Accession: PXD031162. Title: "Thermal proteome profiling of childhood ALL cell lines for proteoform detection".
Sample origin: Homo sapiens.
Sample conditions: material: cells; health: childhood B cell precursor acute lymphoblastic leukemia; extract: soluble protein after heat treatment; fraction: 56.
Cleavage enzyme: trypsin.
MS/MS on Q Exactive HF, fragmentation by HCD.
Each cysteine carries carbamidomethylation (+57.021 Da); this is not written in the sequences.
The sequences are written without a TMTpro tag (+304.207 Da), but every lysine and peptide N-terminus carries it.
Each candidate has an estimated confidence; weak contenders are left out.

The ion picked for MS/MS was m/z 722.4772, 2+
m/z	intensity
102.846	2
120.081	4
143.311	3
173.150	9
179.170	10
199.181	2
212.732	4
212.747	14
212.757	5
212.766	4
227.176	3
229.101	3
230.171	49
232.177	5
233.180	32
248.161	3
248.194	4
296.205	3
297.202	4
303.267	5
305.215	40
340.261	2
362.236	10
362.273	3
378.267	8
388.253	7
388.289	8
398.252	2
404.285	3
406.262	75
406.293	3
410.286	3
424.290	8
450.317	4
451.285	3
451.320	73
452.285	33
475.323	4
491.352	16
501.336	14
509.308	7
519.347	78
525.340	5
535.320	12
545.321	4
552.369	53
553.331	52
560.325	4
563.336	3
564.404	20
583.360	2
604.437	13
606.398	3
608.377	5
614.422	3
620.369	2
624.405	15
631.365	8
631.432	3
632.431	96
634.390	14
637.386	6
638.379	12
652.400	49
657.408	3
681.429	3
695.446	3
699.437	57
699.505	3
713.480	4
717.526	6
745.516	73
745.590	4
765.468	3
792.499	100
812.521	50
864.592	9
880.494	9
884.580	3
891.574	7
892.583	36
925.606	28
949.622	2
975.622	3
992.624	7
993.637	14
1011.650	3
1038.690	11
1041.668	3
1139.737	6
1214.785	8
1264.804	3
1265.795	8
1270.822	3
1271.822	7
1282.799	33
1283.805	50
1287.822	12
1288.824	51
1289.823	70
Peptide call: TIILFTK [99%]
Precursor mass error: +2.8 ppm; Intensity explained: 47%; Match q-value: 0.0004; Protein: Importin-11 (IPO11, Q9UI26); Position in protein: 269-275; Taxon: Homo sapiens; Precursor neutral mass: 1442.940 Da; Order not shown by the fragments: none
Interpreted peaks:
  120.081 immonium F
  199.181 internal-II-CO
  227.176 internal-II
  305.215 intact tag
  340.261 internal-IIL
  378.267 a1+
  398.252 y4-NH3++
  406.262 b1+
  451.320 y1+
  491.352 a2+
  501.336 b2-H2O+
  519.347 b2+
  552.369 y2+
  604.437 a3+
  614.422 b3-H2O+
  632.431 b3+
  681.429 y3-H2O+
  699.437 y3+
  717.526 a4+
  745.516 b4+
  812.521 y4+
  864.592 a5+
  892.583 b5+
  925.606 y5+
  975.622 b6-H2O+
  993.637 b6+
  1038.690 y6+
Likely also present: FTVPMLK [z=2] - b2+ 553.331, y2+ 564.404, b3+ 652.400, y3+ 695.446, y4+ 792.499, b5+ 880.494